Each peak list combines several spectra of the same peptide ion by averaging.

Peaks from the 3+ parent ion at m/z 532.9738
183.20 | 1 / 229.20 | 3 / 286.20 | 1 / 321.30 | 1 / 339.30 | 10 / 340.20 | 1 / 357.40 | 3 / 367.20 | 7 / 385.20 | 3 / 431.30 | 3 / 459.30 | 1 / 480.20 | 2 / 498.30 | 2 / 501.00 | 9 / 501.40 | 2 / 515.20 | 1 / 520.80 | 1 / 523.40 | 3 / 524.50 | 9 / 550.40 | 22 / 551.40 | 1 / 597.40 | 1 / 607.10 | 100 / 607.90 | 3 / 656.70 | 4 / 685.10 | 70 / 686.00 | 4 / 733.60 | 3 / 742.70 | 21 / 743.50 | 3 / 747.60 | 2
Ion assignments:
b2	229.20
b4	385.20
y9++	501.00
y10++	550.40
y11++	607.10
y12++	656.70
y13++	685.10
y14-H2O++	733.60
y14++	742.70
Call: IDGVIVGNTTVQRPK
Probability correct: 90%
Chemical formula: C69H121N21O22
Matched intensity: 79%
Protein match: Dihydroorotate dehydrogenase (quinone), mitochondrial (ura3, P32747)
Protein positions: 328-342
Taxon: Schizosaccharomyces pombe
Stretches of unproven order: G7-K15

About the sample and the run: Sample origin: Schizosaccharomyces pombe. Tandem mass spectra were obtained by CID. Low-resolution MS/MS; allow 0.5 m/z on fragment masses.